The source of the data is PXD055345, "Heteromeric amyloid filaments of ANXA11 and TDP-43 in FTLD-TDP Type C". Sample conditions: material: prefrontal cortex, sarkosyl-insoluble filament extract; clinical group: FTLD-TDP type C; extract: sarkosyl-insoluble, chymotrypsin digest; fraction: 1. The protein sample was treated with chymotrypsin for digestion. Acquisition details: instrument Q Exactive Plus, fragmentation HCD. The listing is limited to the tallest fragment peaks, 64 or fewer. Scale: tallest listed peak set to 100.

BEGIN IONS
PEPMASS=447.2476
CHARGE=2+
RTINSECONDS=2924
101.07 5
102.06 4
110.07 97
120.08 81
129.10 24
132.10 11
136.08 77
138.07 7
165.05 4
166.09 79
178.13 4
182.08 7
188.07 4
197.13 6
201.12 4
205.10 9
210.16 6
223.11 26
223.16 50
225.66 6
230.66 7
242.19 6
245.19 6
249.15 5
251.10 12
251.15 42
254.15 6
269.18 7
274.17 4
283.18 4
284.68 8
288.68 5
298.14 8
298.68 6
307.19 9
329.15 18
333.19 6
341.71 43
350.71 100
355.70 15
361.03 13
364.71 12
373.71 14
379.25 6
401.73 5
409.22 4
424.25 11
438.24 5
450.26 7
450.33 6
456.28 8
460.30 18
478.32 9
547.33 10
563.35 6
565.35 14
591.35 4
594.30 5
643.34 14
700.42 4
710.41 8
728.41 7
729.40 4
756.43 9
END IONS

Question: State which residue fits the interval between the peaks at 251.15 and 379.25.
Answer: The spacing comes out at 128.10. That corresponds to lysine (K), residue mass 128.09.

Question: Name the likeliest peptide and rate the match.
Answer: HIKVSYF
Est. probability: 99%

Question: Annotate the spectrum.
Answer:
110.07: imm(H)
120.08: imm(F)
136.08: imm(Y)
166.09: y1
223.11: int SY-28
223.16: a2
230.66: b4-18^2+
242.19: int IK
251.10: int SY
251.15: b2
274.17: b5-18^2+
283.18: b5^2+
329.15: y2
355.70: b6-18^2+
364.71: b6^2+
379.25: b3
438.24: precursor-18^2+
460.30: b4-18
478.32: b4
547.33: b5-18
565.35: b5
643.34: y5
700.42: a6
710.41: b6-18
728.41: b6
756.43: y6

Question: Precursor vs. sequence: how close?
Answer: Calc. m/z 447.2476, error 0.0 ppm.

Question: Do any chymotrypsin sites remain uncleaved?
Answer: Uncut after Y6; total 1.